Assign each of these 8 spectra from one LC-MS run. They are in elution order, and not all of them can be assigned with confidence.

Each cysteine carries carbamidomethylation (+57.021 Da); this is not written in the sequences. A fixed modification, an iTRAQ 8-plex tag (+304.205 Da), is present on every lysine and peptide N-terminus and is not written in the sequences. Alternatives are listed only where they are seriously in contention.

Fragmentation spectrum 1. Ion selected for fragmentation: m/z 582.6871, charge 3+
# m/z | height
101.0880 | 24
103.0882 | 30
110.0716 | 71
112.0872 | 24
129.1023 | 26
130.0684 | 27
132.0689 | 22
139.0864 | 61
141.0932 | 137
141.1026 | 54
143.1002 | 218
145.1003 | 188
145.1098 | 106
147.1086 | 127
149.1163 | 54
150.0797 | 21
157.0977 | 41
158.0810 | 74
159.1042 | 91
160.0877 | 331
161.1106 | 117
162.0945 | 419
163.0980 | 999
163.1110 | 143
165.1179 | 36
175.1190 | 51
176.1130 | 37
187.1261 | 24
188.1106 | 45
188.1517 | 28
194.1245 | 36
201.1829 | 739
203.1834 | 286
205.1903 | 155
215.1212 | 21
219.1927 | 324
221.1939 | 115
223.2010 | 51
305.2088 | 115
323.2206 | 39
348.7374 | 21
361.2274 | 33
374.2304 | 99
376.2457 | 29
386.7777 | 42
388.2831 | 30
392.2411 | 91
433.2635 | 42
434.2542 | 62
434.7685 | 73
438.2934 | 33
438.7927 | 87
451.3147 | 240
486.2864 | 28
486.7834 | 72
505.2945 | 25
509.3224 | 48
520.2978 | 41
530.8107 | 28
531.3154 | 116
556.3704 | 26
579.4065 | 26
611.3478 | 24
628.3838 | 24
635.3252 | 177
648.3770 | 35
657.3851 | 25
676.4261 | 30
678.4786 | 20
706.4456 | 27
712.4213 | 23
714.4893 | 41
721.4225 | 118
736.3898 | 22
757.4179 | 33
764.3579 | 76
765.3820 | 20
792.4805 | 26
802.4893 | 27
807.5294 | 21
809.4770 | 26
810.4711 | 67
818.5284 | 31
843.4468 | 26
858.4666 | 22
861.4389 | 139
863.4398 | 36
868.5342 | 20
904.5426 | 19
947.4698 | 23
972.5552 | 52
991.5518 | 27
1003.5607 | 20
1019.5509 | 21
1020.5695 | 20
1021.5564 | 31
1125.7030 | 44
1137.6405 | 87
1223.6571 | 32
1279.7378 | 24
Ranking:
- SQDEVKK 0.70
Labelled peaks: 451.31 (y1) | 556.37 (y4++) | 392.24 (b1) | 520.30 (b2) | 635.33 (b3) | 764.36 (b4) | 863.44 (b5) | 648.38 (b6++) | 305.21 (cleaved tag)

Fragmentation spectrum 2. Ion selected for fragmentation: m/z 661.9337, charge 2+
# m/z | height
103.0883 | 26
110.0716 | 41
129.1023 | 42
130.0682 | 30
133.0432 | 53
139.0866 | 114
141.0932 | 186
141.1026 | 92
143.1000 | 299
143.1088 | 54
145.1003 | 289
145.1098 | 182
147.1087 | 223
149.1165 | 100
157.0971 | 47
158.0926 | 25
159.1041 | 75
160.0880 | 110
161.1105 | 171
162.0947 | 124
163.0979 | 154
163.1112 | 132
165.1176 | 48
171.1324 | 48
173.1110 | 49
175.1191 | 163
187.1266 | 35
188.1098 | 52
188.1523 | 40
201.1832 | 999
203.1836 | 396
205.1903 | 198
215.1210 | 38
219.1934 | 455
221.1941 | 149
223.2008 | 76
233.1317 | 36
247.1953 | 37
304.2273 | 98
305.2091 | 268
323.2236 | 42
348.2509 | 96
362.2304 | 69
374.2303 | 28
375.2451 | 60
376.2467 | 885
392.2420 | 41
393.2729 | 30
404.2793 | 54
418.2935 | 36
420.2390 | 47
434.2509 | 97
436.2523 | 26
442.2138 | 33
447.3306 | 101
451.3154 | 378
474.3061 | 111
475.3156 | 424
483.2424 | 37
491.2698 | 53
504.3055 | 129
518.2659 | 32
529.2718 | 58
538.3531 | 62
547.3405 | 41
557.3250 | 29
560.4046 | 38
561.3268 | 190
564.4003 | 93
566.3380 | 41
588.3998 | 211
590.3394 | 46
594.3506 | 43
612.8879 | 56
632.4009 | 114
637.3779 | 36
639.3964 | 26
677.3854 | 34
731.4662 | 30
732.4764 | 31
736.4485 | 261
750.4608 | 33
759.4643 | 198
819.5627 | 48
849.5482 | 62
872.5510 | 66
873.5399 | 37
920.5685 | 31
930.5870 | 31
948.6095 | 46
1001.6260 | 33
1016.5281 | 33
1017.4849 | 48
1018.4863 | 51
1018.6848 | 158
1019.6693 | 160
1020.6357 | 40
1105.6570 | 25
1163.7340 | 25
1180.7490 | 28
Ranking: no peptide assigned

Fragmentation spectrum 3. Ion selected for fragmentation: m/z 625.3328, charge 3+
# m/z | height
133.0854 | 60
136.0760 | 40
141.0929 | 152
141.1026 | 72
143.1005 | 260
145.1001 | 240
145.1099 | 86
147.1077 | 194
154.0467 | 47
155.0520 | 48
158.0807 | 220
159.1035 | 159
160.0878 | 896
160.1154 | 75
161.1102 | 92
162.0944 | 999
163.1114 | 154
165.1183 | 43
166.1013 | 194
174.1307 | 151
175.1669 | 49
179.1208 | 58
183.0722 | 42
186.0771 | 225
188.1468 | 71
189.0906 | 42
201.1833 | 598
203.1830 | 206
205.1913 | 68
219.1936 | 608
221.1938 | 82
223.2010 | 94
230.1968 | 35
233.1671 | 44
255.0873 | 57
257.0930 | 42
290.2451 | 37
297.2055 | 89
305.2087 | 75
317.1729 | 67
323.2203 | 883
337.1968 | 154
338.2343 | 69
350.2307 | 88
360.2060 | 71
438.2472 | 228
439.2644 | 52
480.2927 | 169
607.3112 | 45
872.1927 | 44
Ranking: unknown

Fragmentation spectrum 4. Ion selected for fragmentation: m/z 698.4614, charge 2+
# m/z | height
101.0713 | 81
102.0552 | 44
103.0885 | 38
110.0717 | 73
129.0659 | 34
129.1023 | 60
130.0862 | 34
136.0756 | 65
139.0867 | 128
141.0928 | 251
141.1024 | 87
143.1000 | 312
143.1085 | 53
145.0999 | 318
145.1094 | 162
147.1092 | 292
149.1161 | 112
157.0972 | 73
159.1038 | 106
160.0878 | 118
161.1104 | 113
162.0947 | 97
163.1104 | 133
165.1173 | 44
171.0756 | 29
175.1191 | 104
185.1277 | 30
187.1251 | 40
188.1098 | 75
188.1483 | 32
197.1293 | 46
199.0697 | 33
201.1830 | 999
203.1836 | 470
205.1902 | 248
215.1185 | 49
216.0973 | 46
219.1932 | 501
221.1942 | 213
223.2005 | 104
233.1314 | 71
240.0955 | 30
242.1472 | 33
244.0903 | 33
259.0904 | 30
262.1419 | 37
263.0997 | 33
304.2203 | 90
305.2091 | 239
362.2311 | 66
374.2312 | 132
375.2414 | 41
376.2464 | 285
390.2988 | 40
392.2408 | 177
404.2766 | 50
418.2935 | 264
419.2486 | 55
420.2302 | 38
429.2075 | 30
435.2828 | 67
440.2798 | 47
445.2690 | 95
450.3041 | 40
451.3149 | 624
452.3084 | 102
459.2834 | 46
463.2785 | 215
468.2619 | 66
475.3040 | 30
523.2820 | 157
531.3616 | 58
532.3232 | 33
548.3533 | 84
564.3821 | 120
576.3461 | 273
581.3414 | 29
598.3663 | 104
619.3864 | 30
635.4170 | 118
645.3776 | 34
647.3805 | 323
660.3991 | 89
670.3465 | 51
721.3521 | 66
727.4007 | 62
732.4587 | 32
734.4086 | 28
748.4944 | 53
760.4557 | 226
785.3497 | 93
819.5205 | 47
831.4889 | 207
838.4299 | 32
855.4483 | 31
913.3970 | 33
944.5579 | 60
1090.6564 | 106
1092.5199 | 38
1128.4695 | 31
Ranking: unassigned

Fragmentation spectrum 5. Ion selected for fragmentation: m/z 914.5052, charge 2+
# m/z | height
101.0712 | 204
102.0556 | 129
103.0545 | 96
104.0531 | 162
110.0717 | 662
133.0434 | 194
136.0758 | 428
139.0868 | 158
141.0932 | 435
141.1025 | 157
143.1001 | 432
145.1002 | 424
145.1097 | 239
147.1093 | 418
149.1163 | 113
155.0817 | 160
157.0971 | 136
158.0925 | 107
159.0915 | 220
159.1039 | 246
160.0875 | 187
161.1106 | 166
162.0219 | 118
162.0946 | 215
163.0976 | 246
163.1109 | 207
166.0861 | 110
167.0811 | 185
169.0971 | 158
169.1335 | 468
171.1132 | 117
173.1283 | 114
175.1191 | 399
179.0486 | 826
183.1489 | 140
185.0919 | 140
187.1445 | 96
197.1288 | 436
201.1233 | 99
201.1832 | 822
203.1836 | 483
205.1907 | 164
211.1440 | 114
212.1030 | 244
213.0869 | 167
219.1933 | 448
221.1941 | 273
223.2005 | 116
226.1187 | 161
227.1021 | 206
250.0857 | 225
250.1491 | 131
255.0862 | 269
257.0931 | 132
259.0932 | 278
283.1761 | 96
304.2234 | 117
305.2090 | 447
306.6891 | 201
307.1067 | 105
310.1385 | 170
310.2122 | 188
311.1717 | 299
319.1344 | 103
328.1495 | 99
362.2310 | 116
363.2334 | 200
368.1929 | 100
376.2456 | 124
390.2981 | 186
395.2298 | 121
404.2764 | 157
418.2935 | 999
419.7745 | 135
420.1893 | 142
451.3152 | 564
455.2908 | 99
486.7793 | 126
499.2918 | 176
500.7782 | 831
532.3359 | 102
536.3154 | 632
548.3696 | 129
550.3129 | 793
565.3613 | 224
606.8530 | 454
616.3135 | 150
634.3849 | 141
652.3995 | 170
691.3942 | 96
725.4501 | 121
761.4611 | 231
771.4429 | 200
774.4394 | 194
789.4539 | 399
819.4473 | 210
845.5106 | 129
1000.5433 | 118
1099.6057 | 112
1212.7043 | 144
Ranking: unknown

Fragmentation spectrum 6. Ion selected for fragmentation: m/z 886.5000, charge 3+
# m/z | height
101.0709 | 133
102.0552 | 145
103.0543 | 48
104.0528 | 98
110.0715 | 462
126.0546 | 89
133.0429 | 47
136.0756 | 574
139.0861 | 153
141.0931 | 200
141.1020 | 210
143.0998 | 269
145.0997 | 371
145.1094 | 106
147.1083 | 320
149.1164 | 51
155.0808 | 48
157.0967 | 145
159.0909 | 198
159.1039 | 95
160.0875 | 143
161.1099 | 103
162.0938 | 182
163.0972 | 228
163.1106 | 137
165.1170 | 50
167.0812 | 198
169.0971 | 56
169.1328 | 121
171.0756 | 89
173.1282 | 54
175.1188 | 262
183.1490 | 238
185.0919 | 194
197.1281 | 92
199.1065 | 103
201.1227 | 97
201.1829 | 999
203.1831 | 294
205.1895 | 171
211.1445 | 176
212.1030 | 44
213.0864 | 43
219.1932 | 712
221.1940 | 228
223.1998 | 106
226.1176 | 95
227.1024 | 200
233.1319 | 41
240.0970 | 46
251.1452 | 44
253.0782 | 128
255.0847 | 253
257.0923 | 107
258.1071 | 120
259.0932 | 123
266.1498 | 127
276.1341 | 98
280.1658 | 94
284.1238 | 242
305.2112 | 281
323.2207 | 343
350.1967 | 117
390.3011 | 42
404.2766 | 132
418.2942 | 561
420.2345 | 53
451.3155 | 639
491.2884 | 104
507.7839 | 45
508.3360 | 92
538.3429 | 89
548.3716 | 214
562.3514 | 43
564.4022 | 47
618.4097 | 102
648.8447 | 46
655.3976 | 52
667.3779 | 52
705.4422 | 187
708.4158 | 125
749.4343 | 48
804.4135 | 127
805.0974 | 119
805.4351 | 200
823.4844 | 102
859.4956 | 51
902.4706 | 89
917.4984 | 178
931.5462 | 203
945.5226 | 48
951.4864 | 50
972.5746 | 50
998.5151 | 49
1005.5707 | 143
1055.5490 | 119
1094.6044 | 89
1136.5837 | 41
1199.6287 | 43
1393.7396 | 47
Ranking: unknown

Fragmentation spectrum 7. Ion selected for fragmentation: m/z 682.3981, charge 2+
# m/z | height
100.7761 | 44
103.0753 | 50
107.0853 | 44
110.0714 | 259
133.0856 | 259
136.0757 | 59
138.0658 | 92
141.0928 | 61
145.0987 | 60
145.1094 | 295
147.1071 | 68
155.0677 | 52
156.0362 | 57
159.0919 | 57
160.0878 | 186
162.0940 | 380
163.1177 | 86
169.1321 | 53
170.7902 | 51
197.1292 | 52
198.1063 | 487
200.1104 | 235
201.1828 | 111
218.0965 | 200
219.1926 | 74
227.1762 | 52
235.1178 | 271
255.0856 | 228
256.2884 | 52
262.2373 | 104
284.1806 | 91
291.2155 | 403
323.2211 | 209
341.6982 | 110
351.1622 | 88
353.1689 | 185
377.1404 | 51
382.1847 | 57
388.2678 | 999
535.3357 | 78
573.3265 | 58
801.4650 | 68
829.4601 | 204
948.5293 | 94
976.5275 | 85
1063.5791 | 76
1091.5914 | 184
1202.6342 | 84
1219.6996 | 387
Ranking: no peptide assigned

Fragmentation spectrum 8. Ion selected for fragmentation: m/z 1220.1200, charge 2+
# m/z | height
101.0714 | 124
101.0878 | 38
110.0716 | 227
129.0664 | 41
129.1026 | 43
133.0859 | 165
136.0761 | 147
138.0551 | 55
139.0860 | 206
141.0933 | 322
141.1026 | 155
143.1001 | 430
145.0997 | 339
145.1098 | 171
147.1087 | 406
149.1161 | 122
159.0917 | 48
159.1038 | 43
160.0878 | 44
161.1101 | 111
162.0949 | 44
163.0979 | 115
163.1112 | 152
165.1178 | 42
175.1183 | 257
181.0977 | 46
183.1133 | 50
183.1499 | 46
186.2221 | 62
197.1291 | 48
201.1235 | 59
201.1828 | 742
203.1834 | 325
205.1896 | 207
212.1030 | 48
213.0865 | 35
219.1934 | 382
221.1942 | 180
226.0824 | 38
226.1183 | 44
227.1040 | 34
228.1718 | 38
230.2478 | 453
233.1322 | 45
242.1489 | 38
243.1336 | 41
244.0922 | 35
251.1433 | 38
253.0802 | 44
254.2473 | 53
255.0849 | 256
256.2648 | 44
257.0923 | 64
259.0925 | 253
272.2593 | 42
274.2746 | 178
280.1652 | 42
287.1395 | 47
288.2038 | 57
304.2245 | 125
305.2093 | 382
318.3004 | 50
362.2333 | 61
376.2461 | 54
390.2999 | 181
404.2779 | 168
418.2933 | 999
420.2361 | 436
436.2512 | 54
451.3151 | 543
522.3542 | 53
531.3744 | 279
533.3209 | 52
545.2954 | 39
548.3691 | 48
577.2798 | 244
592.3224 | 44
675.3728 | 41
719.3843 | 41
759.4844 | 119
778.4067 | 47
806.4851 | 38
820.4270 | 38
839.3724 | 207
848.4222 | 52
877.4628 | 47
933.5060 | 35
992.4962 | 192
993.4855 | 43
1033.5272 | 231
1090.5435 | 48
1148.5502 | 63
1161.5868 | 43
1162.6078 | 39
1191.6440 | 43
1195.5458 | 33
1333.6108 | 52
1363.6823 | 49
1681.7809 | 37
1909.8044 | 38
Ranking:
- ILLDQVEEAVADFDECIR 0.40
Labelled peaks: 175.12 (y1) | 288.20 (y2) | 577.28 (y4) | 839.37 (y6) | 1195.55 (y10) | 418.29 (b1) | 531.37 (b2) | 759.48 (b4) | 390.30 (a1) | 101.07 (imm(Q))

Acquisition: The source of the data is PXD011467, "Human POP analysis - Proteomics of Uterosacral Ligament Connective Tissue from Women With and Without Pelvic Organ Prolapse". Origin (species): Homo sapiens. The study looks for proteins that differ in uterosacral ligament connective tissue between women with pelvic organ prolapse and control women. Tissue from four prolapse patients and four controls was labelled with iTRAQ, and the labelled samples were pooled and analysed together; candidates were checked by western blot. Sample conditions: material: uterosacral ligament connective tissue. The peptides come from proteins digested with trypsin. Analysis was carried out on Q Exactive.